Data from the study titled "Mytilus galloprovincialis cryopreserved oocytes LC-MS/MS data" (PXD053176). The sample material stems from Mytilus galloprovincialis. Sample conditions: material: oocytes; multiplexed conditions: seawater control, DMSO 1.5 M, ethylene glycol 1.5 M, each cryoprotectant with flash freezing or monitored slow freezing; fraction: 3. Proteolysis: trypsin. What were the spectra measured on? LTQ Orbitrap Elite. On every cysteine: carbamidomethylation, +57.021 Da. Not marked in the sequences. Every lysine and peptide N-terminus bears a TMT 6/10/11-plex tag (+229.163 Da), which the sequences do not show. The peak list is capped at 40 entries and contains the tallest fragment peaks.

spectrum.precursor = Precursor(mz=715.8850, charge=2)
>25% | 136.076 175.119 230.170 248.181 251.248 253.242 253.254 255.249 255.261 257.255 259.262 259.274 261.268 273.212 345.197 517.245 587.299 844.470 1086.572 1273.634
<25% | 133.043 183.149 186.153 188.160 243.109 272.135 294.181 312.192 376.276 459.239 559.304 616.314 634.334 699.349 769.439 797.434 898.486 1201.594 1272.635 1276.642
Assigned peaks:
175.119  y1
230.170  tag ion
272.135  y2-NH3
294.181  PIT-H2O internal
312.192  PIT internal
345.197  b1
459.239  b2
559.304  a3
587.299  b3
634.334  y5
769.439  a5
797.434  b5
844.470  y7
898.486  b6
1086.572  y9
Proposed sequence: N(+0.98)NQPITIMNR
Probability correct: 99%
Modifications: deamidation on N1
Calculated mass: 1429.7550 Da
Explained intensity: 32%
Bond coverage: 6 of 9
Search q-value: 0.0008
Protein match: Obscurin-RhoGEF (MGAL_10B050380, A0A8B6D3Z8)
Position in protein: 2086-2095
Protein's organism: Mytilus galloprovincialis
Stretches of unproven order: P4-I5, I7-N9